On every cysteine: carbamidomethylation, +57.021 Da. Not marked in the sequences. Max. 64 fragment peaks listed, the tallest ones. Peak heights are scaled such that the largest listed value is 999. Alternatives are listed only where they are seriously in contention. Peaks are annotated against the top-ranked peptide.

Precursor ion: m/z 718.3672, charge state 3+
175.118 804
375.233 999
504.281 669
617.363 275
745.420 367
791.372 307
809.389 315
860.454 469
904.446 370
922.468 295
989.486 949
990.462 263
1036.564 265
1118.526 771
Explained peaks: 175.118 [y1 +R] | 375.233 [y3 +TV] | 504.281 [y4 +E] | 617.363 [y5 +L] | 745.420 [y6 +Q] | 860.454 [y7 +D] | 989.486 [y8 +E] | 1118.526 [y9 +E] | 809.389 [b9] | 922.468 [b10 +L] | 791.372 [b9-18] | 904.446 [b10-18]
Shortlist:
#1 AQGHAVASSLLEEDQLETVR, probability 0.99
Modified residues: none
Chemical formula: C90H149N27O34
Theoretical neutral mass: 2152.0760 Da
Bonds covered: 10 of 19
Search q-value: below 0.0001

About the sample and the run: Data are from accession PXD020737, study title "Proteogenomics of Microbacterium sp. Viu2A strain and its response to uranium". Derived from Microbacterium sp. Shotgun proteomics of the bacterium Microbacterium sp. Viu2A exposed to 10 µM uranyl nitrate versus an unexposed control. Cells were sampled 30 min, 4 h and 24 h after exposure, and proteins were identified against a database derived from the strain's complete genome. Sample conditions: strain: Viu2A. The digest was prepared with trypsin. Which instrument? Q Exactive HF.